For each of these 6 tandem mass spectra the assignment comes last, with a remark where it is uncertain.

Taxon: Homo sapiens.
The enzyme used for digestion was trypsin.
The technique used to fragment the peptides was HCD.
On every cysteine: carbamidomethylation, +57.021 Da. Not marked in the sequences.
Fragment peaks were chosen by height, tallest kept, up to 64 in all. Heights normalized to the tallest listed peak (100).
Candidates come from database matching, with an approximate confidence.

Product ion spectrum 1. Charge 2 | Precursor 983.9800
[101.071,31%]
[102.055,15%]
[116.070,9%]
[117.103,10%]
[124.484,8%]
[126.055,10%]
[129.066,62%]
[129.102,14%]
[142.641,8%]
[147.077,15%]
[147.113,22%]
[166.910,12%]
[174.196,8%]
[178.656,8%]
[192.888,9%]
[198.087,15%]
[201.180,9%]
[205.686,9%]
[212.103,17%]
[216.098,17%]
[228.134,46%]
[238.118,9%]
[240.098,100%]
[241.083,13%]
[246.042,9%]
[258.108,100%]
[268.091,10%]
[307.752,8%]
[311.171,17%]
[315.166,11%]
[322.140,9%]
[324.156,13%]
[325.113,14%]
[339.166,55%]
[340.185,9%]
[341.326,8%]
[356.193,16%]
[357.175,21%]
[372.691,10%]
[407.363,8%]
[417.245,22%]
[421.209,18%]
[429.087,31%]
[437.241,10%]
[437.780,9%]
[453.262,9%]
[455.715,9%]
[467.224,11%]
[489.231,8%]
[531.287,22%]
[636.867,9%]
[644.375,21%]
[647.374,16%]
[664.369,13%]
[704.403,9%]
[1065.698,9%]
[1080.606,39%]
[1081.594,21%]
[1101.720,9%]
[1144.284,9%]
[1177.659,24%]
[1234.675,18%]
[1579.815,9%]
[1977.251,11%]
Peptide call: EQVQ[Deamidated]SCGPPPELLNGNVK
Confidence: 0.75
Lower-ranked matches: EQVQSCGPPPELLNGNVK as its M+1 isotope [0.25]
The extra dalton could be deamidation or an isotope peak.
Interpreted peaks for the leading candidate:
- imm Q, 101.07
- a1, 102.06
- y1-H2O, 129.10
- y1, 147.11
- internal-QV, 228.13
- b2-H2O, 240.10
- b2-NH3, 241.08
- b2, 258.11
- internal-PPE, 324.16
- b3-H2O, 339.17
- internal-PEL, 340.19
- b3, 357.18
- y4, 417.25
- internal-PPPE, 421.21
- internal-PPEL, 437.24
- y5, 531.29
- y6, 644.38
- internal-PPPELL, 647.37
- internal-PPELLN, 664.37
- y10, 1080.61
- y11, 1177.66
- y12, 1234.68

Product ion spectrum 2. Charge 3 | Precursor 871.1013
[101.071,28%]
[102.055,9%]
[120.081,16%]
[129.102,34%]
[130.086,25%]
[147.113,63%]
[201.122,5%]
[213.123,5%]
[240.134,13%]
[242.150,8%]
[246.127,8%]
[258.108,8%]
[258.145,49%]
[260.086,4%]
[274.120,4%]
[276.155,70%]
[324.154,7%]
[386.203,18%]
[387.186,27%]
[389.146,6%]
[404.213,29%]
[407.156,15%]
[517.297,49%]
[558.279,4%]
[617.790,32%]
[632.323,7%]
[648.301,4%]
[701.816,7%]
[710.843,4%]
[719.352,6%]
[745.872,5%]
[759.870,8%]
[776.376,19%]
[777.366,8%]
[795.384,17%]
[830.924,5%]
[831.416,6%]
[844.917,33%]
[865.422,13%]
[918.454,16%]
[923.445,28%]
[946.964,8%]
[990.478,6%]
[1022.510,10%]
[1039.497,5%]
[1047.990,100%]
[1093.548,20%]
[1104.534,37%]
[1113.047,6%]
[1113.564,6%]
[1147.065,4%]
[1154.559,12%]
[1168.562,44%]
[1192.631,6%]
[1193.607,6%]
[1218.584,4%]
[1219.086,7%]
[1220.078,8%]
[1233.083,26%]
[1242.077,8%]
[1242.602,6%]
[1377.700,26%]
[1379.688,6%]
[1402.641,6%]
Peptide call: CLQRQNRYDGQVAVFGSDLQEK
Confidence: 0.99
Lower-ranked matches: nothing close
Interpreted peaks:
- imm Q, 101.07
- imm E, 102.06
- imm F, 120.08
- y1-H2O, 129.10
- y1-NH3, 130.09
- y1, 147.11
- internal-LQ, 242.15
- a2, 246.13
- internal-QE, 258.11
- y2-H2O, 258.15
- internal-GSD, 260.09
- b2, 274.12
- y2, 276.16
- y3-H2O, 386.20
- y3-NH3, 387.19
- y3, 404.21
- internal-FGSD, 407.16
- y4, 517.30
- b4, 558.28
- b9 2+, 617.79
- y5, 632.32
- b11-NH3 2+, 701.82
- y6, 719.35
- b12 2+, 759.87
- y7, 776.38
- b13 2+, 795.38
- b14 2+, 844.92
- precursor-NH3 3+, 865.42
- b15 2+, 918.45
- y8, 923.45
- b16 2+, 946.96
- b17 2+, 990.48
- y9, 1022.51
- b18 2+, 1047.99
- y10, 1093.55
- b19 2+, 1104.53
- b20 2+, 1168.56
- b21 2+, 1233.08
- y13, 1377.70

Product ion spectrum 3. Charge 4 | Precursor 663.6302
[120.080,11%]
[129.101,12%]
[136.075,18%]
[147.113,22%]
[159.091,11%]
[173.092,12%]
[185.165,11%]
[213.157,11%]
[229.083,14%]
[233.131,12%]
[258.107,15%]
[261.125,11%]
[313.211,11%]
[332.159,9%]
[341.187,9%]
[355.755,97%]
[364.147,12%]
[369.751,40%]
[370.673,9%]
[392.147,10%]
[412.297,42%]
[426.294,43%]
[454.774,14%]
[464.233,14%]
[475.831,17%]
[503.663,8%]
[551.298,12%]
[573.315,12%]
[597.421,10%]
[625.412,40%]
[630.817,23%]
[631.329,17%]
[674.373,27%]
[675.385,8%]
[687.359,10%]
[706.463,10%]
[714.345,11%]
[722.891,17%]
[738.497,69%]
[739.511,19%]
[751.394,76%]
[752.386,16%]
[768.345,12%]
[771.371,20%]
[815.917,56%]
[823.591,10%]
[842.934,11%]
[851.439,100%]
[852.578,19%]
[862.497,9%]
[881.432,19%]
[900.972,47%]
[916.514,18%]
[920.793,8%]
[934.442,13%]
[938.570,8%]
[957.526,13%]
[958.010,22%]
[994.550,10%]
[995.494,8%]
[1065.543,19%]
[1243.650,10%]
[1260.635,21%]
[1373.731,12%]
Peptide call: KRLNIIIVAEGAIDTQNKPITSEK
Confidence: 0.99
Lower-ranked matches: nothing close
Interpreted peaks:
- y1-H2O, 129.10
- y1, 147.11
- y3-H2O 2+, 173.09
- internal-AEG, 258.11
- b5 2+, 313.21
- b6 2+, 369.75
- b7 2+, 426.29
- y4, 464.23
- b8 2+, 475.83
- y10 2+, 573.32
- a5, 597.42
- b5, 625.41
- y11 2+, 630.82
- y6, 674.37
- y12 2+, 687.36
- y13 2+, 722.89
- b6, 738.50
- y14 2+, 751.39
- y15 2+, 815.92
- y16-NH3 2+, 842.93
- y16 2+, 851.44
- y17 2+, 900.97
- y8, 916.51
- y18 2+, 957.53
- y11, 1260.64
- y12, 1373.73

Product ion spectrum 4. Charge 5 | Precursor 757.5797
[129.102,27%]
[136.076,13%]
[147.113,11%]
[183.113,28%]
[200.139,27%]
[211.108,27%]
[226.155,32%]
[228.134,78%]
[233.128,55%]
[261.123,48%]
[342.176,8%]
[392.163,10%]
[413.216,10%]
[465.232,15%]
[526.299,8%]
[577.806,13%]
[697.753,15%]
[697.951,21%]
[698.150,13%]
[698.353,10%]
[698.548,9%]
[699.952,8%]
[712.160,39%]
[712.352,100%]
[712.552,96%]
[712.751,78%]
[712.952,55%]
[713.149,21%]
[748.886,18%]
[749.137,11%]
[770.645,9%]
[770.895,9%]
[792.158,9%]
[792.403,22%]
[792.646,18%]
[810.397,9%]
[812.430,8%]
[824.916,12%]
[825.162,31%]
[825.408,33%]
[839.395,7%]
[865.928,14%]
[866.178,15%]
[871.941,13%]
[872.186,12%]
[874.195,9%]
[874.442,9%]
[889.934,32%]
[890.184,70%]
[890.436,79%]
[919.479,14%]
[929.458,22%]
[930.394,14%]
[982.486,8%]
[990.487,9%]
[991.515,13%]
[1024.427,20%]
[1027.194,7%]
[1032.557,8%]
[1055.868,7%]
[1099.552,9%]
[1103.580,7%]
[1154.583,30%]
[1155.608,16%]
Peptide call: INPYMSSPCHIEM[Oxidation]ILTEKEQIVPKPEEEVAQK
Confidence: 0.45
Lower-ranked matches: INPYM[Oxidation]SSPCHIEMILTEKEQIVPKPEEEVAQK [0.40]
The peaks do not settle the modification site.
Interpreted peaks for the leading candidate:
- y1-H2O, 129.10
- imm Y, 136.08
- y1, 147.11
- a2, 200.14
- b2-NH3, 211.11
- b2, 228.13
- y8 2+, 465.23
- y10 2+, 577.81
- y14 2+, 812.43
- y8, 929.46
- y17 2+, 991.52
- y27 3+, 1055.87
- y28 3+, 1099.55

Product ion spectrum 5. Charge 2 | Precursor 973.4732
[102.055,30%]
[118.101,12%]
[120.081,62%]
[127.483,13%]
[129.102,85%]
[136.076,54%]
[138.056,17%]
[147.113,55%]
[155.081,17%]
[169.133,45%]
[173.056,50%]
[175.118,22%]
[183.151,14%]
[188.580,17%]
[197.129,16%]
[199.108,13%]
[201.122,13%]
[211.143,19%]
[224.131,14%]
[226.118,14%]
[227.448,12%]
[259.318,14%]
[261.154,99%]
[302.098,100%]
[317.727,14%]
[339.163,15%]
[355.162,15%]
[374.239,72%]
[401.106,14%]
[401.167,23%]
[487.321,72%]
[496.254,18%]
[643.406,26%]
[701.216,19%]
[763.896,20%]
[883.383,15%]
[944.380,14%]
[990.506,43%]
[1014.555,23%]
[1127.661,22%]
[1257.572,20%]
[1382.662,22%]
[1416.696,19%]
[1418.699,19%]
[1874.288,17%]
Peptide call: GDEVQ[Deamidated]CEIEELGVIINK
Confidence: 0.90
Lower-ranked matches: GDEVQCEIEELGVIINK as its M+1 isotope [0.05]
The extra dalton could be deamidation or an isotope peak.
Interpreted peaks for the leading candidate:
- imm E, 102.06
- y1-H2O, 129.10
- y1, 147.11
- b2, 173.06
- y2, 261.15
- b3, 302.10
- y3, 374.24
- b4, 401.17
- y4, 487.32
- y6, 643.41
- y10, 1127.66

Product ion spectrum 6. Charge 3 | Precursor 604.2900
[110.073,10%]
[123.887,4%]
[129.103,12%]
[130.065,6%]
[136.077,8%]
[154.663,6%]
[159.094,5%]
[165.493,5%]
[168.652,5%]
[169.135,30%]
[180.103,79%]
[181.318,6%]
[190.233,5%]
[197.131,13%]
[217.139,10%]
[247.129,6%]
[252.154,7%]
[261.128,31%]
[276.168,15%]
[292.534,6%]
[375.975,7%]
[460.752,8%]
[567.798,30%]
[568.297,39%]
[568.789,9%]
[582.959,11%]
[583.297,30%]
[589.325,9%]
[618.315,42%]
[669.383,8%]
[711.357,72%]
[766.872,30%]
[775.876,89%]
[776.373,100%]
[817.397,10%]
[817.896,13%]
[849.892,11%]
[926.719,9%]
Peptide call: LM[Oxidation]EWTSLQNMRETR
Confidence: 0.90
Lower-ranked matches: nothing close
Interpreted peaks:
- imm W, 159.09
- b2-CH4SO, 197.13
- b2, 261.13
- y2, 276.17
- precursor-CH4SO 3+, 582.96
- y10 2+, 618.32
- y11 2+, 711.36
- y12-H2O 2+, 766.87
- y12 2+, 775.88
- y12 2+ isotope, 776.37